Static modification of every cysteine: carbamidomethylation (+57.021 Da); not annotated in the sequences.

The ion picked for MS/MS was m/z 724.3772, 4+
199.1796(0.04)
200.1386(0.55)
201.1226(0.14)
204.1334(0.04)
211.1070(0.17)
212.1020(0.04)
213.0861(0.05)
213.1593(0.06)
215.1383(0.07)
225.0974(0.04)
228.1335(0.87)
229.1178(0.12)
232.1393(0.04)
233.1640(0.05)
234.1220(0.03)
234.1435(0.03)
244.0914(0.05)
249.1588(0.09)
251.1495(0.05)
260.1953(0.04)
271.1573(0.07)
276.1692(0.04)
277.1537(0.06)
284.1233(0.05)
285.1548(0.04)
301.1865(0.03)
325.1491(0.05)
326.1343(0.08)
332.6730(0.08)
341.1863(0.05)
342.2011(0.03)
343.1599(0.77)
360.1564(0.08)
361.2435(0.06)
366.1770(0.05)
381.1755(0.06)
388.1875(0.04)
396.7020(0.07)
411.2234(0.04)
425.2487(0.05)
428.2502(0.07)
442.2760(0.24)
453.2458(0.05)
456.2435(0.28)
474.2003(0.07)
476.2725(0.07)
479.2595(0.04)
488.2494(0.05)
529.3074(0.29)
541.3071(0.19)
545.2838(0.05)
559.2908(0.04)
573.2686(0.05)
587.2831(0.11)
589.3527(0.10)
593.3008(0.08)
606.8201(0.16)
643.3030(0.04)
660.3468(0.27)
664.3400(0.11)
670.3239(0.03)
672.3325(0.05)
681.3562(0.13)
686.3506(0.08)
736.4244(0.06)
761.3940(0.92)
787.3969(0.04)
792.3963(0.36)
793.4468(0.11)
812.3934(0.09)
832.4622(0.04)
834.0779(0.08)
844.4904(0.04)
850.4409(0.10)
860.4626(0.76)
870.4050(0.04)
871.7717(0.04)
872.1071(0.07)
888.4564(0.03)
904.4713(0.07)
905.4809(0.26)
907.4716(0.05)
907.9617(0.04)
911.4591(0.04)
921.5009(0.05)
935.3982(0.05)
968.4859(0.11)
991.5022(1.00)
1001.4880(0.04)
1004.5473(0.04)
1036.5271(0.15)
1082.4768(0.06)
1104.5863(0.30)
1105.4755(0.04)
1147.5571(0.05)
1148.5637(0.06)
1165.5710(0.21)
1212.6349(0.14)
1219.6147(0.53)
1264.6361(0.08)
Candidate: HSLITEMVGLNPDFKPPADYKPPATR
Reliability: probable, 90%
PTMs: none
Molecular formula: C131H204N34O38S
Precursor mass error: +0.0 ppm
Bonds covered: 11 of 25
From protein: Branchpoint-bridging protein (SF1, A0A671VE23)
Location: 187-212
Neutral mass: 2893.480 Da
Peak assignments: 541.31 -> y5, 606.82 -> y11++, 1212.63 -> y11, 681.36 -> b6, 968.49 -> b9, 850.44 -> y15++, 812.39 -> b7, 271.16 -> y5++, 341.19 -> b6++, 907.47 -> y16++, 1001.49 -> y9-NH3, 911.46 -> b8, 832.46 -> y7, 225.10 -> b2, 276.17 -> y2

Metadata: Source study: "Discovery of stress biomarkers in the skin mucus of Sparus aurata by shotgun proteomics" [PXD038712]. The origin of the sample is Sparus aurata. Conditions of this sample: material: skin mucus; treatment: hypoxia. Protein cleavage by trypsin. The spectra were recorded on Q Exactive.